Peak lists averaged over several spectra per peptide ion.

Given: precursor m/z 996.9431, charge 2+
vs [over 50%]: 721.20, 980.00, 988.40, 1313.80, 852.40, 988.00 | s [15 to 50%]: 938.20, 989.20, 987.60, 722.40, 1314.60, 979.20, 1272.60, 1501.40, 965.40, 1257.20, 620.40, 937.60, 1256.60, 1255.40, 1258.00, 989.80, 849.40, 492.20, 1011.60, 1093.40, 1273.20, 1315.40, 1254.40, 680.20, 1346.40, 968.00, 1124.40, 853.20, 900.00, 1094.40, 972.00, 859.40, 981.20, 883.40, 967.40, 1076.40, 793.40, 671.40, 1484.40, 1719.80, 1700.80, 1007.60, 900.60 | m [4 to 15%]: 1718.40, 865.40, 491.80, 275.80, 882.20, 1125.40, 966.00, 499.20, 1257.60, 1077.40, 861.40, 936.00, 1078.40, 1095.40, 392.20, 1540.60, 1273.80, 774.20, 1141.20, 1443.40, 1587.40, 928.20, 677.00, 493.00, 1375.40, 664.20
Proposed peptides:
- YIC[+57.0215]NEGYQLMTQTDTR	confident
Formula: C83H129N23O30S2; Calculated mass: 1991.8717 Da
Peaks accounted for: 492.20 (y4+) | 620.40 (y5+) | 680.20 (b5+) | 721.20 (y6+) | 852.40 (y7+) | 882.20 (b7-H2O+) | 883.40 (b7-NH3+) | 900.60 (b7+) | 965.40 (y8+) | 988.40 (prec-H2O++) | 1093.40 (y9+) | 1094.40 (y9+ iso1) | 1124.40 (b9-NH3+) | 1125.40 (b9-NH3+ iso1) | 1254.40 (b10-H2O+) | 1255.40 (b10-NH3+) | 1256.60 (y10+) | 1272.60 (b10+) | 1313.80 (y11+) | 1700.80 (b14-NH3+)

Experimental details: The sample originates from Danio rerio. Fragmentation type: CID. Fragment tolerance: 0.5 m/z.